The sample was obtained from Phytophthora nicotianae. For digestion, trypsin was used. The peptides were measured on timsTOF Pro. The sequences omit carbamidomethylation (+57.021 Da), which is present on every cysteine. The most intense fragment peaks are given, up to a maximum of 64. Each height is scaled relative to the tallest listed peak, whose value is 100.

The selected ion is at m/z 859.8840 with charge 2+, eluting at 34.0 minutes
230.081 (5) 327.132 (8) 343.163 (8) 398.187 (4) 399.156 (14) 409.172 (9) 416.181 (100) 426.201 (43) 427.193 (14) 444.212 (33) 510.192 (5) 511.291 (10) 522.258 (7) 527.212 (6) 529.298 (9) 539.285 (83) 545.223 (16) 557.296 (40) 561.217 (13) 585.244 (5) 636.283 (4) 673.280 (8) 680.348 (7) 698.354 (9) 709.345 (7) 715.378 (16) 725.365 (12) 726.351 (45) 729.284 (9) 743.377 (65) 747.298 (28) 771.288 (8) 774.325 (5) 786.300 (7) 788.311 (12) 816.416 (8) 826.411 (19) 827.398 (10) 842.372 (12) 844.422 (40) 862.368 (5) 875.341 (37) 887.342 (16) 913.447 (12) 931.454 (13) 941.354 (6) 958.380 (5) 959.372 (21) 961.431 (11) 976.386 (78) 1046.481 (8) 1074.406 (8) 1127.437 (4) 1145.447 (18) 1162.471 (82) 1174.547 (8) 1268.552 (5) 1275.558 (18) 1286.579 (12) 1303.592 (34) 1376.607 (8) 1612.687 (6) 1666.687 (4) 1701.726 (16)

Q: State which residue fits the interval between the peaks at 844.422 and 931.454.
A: The two peaks differ by 87.032; this matches serine (S), residue mass 87.032.

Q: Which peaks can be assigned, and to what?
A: 416.181 y4, 545.223 y5, 673.280 y6, 788.311 y7, 875.341 y8, 976.386 y9, 1162.471 y10, 1275.558 y11, 1376.607 y12, 230.081 b2, 343.163 b3, 444.212 b4, 557.296 b5, 743.377 b6, 844.422 b7, 931.454 b8, 1046.481 b9, 1174.547 b10, 1303.592 b11, 399.156 y4-NH3, 527.212 y5-H2O, 771.288 y7-NH3, 958.380 y9-H2O, 959.372 y9-NH3, 1145.447 y10-NH3, 426.201 b4-H2O, 539.285 b5-H2O, 725.365 b6-H2O, 726.351 b6-NH3, 826.411 b7-H2O, 827.398 b7-NH3, 913.447 b8-H2O, 1286.579 b11-NH3, 1612.687 b14-NH3, 529.298 a5, 715.378 a6, 327.132 int PDN

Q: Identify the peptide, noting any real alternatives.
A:
  DNLTLWTSDQEPDNA (99%)

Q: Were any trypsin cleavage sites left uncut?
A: No, none.

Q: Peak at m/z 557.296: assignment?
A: The annotation at m/z 557.296 is b5, which stands for the first 5 residues (DNLTL), charge 1+.

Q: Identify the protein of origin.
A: 14-3-3 protein (AM587_10008175, W2MRI8), residues 222 to 236 (other genes whose proteins hold it: 1).